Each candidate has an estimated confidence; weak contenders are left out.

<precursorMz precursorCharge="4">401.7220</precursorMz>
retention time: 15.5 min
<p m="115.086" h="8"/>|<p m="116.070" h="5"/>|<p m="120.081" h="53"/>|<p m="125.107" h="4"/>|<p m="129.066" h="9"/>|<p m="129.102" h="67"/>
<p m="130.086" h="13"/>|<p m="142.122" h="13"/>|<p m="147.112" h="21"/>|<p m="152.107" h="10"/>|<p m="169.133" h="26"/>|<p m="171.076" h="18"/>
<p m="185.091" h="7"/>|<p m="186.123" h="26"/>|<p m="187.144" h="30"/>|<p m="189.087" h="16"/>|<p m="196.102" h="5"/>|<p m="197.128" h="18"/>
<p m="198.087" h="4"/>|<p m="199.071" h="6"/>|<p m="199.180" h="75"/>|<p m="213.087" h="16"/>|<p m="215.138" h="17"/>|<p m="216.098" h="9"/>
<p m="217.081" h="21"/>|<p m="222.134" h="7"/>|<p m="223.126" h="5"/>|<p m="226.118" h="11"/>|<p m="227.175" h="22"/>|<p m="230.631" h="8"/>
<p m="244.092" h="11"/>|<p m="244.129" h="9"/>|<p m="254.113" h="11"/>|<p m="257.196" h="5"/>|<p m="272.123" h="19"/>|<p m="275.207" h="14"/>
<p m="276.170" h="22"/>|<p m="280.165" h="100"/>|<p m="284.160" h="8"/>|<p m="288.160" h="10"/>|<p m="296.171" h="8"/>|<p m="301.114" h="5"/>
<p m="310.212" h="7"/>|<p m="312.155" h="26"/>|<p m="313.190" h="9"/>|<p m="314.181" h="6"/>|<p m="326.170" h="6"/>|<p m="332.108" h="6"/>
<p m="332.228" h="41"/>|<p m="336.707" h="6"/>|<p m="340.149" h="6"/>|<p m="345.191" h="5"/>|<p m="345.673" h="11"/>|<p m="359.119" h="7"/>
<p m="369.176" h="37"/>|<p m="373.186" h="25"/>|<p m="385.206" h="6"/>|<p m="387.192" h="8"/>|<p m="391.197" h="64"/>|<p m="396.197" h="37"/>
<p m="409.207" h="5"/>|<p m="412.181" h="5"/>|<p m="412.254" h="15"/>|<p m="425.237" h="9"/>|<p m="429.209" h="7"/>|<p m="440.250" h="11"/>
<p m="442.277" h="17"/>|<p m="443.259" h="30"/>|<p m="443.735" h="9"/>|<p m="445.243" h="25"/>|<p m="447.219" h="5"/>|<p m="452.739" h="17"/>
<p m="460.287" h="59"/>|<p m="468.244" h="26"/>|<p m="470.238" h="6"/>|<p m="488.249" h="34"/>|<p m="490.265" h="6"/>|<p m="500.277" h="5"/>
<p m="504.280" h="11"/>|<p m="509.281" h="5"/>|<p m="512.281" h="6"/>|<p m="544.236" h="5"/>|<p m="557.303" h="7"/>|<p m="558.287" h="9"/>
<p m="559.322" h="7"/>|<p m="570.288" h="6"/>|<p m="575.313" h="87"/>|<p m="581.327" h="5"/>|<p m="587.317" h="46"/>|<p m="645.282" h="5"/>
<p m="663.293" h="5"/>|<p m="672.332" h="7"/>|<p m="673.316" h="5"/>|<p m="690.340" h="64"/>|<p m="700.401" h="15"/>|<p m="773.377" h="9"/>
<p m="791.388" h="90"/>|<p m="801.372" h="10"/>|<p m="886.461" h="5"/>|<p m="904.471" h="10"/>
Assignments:
y1: 147.11
y2: 275.21
y3: 332.23
y4: 460.29
y5: 575.31
y5^2: 288.16
y6: 690.34
y6^2: 345.67
y7: 791.39
y7^2: 396.20
y8: 904.47
y8^2: 452.74
y9^2: 509.28
b2: 276.17
b3: 391.20
b3^2: 196.10
b4: 488.25
b5: 587.32
b6: 700.40
y1-18: 129.10
y1-17: 130.09
y2-18: 257.20
y4-18: 442.28
y4-17: 443.26
y4-17^2: 222.13
y5-17: 558.29
y6-18: 672.33
y6-17: 673.32
y7-18: 773.38
y7-18^2: 387.19
y8-18: 886.46
y8-18^2: 443.74
y9-18^2: 500.28
b3-18: 373.19
b4-18: 470.24
b5-17: 570.29
a5: 559.32
internal-PV-28: 169.13
internal-DP-28: 185.09
internal-GK: 186.12
internal-LT-28: 187.14
internal-TD-28: 189.09
internal-PV: 197.13
internal-TD-18: 199.07
internal-LL-28: 199.18
internal-DP: 213.09
internal-LT: 215.14
internal-N(deam)Q-28: 216.10
internal-TD: 217.08
internal-LL: 227.18
internal-N(deam)Q: 244.09
internal-KD: 244.13
internal-N(deam)QG: 301.11
internal-PVL: 310.21
internal-DPV: 312.16
internal-QGK: 314.18
internal-TDN(deam): 332.11
internal-DN(deam)Q: 359.12
internal-DPVL: 425.24
internal-N(deam)QGK: 429.21
internal-KDPV: 440.25
immonium F: 120.08
Rank 1: FKDPVLLTDN(deam)QGKK (prob. 99%)
Formula: C72H118N18O23 | Calculated monoisotopic mass: 1602.8617 Da | Protein: rRNA N-glycosylase (LOC111023563, A0A6J1DRD7) | Protein positions: 237-250

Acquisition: The specimen is from Momordica cochinchinensis. Protein digestion was performed with trypsin. Note that the data were acquired on LTQ Orbitrap Elite with HCD fragmentation.